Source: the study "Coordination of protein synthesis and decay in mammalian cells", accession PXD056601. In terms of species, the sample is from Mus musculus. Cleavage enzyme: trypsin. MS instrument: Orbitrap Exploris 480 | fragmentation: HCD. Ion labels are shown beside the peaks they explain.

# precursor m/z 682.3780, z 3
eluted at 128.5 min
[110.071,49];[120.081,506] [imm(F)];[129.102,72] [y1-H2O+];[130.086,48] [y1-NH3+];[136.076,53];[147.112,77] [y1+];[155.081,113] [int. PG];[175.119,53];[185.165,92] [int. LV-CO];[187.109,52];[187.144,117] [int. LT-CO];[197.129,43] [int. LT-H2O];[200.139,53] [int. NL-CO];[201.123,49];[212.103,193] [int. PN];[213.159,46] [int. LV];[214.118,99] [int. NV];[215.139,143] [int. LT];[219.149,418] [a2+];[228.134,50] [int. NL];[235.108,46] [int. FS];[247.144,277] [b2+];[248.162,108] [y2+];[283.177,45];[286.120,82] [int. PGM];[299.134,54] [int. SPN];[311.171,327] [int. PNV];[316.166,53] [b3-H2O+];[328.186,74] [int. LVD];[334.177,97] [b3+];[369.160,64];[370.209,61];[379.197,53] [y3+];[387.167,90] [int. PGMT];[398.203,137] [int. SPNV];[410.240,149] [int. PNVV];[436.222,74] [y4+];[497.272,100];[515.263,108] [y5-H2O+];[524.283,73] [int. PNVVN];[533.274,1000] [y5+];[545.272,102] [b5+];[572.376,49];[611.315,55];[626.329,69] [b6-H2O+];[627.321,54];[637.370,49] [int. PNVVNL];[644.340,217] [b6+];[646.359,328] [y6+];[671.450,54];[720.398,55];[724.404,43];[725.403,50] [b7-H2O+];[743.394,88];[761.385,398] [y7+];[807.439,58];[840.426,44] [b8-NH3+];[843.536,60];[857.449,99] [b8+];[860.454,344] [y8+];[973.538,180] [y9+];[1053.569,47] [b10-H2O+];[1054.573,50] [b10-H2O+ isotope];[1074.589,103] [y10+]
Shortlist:
#1 VFSPNVVNLTLVDLPGMTK as its M+1 isotope: high, 90%
Elemental formula: C93H154N22O27S | Monoisotopic mass: 2043.1074 Da | Bonds covered: 15 of 18 | Order taken from the database: V1-F2, P4-N5, V7-N8